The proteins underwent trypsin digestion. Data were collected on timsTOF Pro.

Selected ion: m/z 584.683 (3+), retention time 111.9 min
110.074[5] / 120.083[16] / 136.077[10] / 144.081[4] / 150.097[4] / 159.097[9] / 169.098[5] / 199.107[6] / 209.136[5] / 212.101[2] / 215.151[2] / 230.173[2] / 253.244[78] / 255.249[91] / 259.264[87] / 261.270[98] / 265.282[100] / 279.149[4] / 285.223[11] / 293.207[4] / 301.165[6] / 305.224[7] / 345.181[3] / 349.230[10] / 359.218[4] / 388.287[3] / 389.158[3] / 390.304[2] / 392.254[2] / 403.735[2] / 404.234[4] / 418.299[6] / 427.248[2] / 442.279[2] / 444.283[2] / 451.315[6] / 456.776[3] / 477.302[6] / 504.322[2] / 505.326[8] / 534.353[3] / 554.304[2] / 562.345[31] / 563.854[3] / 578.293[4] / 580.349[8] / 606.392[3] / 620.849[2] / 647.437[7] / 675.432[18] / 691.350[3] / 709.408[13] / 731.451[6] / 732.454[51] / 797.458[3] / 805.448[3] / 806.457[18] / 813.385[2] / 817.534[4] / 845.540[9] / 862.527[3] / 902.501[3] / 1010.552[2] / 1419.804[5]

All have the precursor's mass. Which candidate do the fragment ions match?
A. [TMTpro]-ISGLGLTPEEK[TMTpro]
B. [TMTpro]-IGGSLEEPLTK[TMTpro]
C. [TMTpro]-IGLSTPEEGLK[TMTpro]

A fits best. Count of matched b and y ions: 10 for A, 3 for B and 3 for C.

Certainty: very high
Peaks accounted for: a1 = 390.304; y4(2+) = 403.735; b1 = 418.299; y1 = 451.315; b2 = 505.326; a3 = 534.353; b3 = 562.345; a4 = 647.437; b4 = 675.432; y3 = 709.408; b5 = 732.454; y4 = 806.457; b6 = 845.540